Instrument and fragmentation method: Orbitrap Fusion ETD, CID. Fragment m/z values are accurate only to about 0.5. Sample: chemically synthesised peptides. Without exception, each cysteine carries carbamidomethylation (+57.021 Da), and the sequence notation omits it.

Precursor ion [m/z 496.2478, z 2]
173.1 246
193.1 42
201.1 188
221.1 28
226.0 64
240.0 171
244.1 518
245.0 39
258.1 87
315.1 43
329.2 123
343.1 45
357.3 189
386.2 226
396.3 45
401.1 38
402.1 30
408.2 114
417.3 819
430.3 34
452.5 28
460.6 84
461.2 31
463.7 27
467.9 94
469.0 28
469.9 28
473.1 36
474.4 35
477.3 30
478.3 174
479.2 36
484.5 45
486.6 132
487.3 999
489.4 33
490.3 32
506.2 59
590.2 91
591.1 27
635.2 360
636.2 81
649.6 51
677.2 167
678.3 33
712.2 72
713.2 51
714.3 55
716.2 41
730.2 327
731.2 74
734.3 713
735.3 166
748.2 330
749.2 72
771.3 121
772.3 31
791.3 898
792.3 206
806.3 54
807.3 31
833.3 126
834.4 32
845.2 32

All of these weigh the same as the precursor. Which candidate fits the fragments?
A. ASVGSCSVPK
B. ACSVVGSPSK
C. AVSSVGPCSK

A. b and y ions matched in the spectrum: 15 for A, 2 for B and 4 for C.

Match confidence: 0.99
Peaks accounted for: 226.0 y2-H2O+; 240.0 b3-H2O+; 244.1 y2+; 258.1 b3+; 315.1 b4+; 343.1 y3+; 408.2 y8-H2O++; 417.3 y8++; 430.3 y4+; 460.6 y9++; 487.3 precursor-H2O++; 590.2 y5+; 591.1 y5+ M+1; 677.2 y6+; 678.3 y6+ M+1; 716.2 y7-H2O+; 730.2 b8-H2O+; 731.2 b8-H2O+ M+1; 734.3 y7+; 735.3 y7+ M+1; 748.2 b8+; 749.2 b8+ M+1; 833.3 y8+; 834.4 y8+ M+1; 845.2 b9+